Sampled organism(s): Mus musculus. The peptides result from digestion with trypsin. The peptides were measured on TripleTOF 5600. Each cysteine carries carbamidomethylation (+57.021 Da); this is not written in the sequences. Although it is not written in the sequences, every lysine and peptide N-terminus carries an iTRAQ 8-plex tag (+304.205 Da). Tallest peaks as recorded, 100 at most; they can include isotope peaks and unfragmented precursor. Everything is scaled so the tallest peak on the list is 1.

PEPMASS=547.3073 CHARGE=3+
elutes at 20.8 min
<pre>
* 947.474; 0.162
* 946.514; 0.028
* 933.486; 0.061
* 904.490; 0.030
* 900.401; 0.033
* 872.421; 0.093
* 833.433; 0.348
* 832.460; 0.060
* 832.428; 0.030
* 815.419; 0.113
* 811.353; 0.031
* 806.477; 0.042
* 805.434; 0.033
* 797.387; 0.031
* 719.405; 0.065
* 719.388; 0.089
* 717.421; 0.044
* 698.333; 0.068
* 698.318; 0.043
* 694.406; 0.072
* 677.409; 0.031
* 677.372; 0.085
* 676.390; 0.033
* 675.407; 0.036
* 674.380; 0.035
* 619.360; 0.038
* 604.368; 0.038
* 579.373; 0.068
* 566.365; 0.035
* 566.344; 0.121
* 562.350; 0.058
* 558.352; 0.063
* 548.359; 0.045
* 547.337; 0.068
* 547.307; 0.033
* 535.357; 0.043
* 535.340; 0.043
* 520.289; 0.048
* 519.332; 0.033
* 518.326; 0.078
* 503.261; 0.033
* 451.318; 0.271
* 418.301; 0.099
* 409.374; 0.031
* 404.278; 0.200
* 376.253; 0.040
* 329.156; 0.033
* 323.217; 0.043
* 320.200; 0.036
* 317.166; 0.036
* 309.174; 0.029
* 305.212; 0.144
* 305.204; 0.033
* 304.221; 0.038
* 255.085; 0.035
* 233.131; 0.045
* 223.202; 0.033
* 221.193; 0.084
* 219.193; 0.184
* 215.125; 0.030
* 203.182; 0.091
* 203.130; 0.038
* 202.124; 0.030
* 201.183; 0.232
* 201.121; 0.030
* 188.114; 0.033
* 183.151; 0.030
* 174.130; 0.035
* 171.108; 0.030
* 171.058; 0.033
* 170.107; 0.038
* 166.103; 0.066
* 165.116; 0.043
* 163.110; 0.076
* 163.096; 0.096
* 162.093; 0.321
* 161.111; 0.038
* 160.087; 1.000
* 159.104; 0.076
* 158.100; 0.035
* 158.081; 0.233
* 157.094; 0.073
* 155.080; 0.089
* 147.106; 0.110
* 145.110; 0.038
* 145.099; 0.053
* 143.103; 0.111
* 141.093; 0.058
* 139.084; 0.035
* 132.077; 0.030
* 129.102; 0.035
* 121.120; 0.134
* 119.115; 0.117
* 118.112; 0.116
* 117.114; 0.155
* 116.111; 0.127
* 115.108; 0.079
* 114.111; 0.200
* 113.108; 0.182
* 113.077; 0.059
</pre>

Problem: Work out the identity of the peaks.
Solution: 113.108 is tag reporter, 114.111 is tag reporter, 115.108 is tag reporter, 116.111 is tag reporter, 117.114 is tag reporter, 118.112 is tag reporter, 119.115 is tag reporter, 121.120 is tag reporter, 305.212 is intact tag, 418.301 is b1, 451.318 is y1, 547.307 is precursor^3, 566.344 is y2, 604.368 is b3, 676.390 is y3-H2O, 677.372 is y3-NH3, 694.406 is y3, 719.388 is b4, 805.434 is a5, 815.419 is b5-H2O, 833.433 is b5, 904.490 is y5-NH3, 946.514 is b6

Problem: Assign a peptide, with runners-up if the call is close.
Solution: LEGDNIQDK, 99%

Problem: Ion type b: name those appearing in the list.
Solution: b1, b3, b4, b5 and b6.

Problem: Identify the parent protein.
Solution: Staphylococcal nuclease domain-containing protein 1 (Snd1, Q78PY7), residues 378 to 386.